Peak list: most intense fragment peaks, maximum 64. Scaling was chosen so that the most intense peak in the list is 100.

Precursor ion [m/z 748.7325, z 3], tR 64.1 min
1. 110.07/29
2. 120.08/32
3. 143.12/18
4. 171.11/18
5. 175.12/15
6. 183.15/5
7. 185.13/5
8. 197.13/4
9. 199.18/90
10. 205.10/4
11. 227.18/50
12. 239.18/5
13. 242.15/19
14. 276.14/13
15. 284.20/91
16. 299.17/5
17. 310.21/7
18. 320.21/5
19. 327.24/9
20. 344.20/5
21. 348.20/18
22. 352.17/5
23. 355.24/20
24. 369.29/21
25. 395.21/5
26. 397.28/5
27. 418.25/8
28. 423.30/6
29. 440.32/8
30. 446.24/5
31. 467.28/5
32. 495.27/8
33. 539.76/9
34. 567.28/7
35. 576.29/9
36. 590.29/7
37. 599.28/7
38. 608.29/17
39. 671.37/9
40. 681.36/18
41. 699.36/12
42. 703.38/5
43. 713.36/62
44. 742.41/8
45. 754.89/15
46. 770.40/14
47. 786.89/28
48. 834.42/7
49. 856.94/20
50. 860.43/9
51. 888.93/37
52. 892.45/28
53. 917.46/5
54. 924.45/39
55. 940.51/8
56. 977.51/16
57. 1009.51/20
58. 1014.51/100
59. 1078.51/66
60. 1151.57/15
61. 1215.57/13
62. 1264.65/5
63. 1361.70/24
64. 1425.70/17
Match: LLGLAGFFPLHPM(+15.99)MITNAER - strong; LLGLAGFFPLHPMM(+15.99)ITNAER - very weak
Localization is not certain.
PTMs: oxidation on M13; Precursor error: +7.2 ppm; Intensity explained: 89%; Protein match: Small ribosomal subunit protein bS16m (MRPS16, Q9Y3D3); Taxon: Homo sapiens; Residues whose order the peaks leave open: P9-L10, P12-M13, T16-E19
Matched peaks, assuming the first: 110.07: H immonium; 120.08: F immonium; 143.12: internal-LG-CO; 171.11: internal-LG; 175.12: y1; 185.13: internal-LA; 199.18: a2; 205.10: internal-GF; 227.18: b2; 242.15: internal-GLA; 276.14: internal-AGF; 284.20: b3; 299.17: internal-GLAG; 348.20: internal-PLH; 352.17: internal-GFF; 355.24: internal-LGLA; 369.29: a4; 397.28: b4; 495.27: internal-FPLH; 539.76: y9++; 576.29: y10-CH4SO++; 590.29: y5; 599.28: y10-H2O++; 608.29: y10++; 681.36: y12-CH4SO++; 703.38: y6; 713.36: y12++; 754.89: y13-CH4SO++; 786.89: y13++; 834.42: y7; 856.94: y15-CH4SO++; 860.43: y14++; 888.93: y15++; 892.45: y16-CH4SO++; 917.46: y8-CH4SO; 924.45: y16++; 977.51: y18-CH4SO++; 1009.51: y18++; 1014.51: y9-CH4SO; 1078.51: y9; 1151.57: y10-CH4SO; 1215.57: y10; 1264.65: y11-CH4SO; 1361.70: y12-CH4SO; 1425.70: y12

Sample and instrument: Organism of origin: Homo sapiens. Proteins were digested with trypsin. For these spectra the fragmentation method was HCD.